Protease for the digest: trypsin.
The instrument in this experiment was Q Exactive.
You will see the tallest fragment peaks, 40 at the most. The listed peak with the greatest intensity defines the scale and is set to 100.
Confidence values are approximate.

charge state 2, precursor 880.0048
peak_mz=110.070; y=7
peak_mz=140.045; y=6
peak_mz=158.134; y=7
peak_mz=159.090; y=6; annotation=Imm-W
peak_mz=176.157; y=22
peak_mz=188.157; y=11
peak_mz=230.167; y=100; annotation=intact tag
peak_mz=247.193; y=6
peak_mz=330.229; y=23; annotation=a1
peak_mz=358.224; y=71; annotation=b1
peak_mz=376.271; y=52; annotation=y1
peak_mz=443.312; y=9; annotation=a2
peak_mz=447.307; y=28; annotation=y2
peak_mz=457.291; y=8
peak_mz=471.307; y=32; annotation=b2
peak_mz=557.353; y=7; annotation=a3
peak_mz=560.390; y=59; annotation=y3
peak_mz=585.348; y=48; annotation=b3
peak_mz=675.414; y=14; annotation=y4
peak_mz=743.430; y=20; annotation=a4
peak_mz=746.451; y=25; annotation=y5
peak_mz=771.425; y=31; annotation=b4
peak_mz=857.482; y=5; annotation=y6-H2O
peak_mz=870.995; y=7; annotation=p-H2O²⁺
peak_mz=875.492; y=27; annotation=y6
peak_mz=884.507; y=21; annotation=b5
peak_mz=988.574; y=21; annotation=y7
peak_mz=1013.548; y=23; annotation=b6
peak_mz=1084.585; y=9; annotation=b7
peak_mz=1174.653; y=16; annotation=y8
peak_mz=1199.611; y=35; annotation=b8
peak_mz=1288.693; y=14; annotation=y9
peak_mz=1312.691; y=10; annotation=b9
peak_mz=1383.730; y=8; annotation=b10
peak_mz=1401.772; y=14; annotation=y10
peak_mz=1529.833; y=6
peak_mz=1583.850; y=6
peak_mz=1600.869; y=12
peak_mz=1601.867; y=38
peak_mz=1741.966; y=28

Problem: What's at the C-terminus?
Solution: K, lysine.

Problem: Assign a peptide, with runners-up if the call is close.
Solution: (tmt)-QLNWLEADLAK(tmt), secure